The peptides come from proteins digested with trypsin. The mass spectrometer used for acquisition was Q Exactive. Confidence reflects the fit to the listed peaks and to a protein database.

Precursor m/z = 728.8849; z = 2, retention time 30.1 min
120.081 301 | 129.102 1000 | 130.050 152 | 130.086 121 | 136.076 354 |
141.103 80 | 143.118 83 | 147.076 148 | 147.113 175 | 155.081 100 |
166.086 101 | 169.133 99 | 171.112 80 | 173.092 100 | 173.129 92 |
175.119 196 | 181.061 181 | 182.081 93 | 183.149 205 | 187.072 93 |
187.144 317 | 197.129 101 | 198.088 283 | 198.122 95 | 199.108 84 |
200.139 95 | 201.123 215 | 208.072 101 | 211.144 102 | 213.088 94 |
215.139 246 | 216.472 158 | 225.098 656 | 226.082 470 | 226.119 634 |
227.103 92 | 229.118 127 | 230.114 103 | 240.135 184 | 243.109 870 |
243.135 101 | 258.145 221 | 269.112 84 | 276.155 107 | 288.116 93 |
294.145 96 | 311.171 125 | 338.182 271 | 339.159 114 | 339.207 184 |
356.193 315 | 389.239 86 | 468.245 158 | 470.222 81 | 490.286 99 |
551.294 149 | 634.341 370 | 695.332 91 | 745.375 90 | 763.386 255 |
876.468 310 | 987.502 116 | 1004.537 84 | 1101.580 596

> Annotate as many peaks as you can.
147.113: y1 +K
276.155: y2 +E
389.239: y3 +L
490.286: y4 +T
634.341: y6 +GS
763.386: y7 +E
876.468: y8 +L
1101.580: y10 +PQ
551.294: y10 2+
243.109: b2 +QN
356.193: b3 +L
129.102: y1-H2O
130.086: y1-NH3
258.145: y2-H2O
745.375: y7-H2O
987.502: y9-NH3
225.098: b2-H2O
226.082: b2-NH3
338.182: b3-H2O
183.149: internal LP-CO
187.072: internal EG
187.144: internal TL-CO
197.129: internal TL-H2O
198.122: internal PQ-CO
211.144: internal LP
215.139: internal TL
226.119: internal PQ
243.135: internal LE
468.245: internal PQLE

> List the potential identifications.
QNLPQLEGSTLEK (confidence 0.85); QNLPQLEGSTIEK (confidence 0.10)
Leucine and isoleucine cannot be told apart here.

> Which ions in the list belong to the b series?
b2 and b3.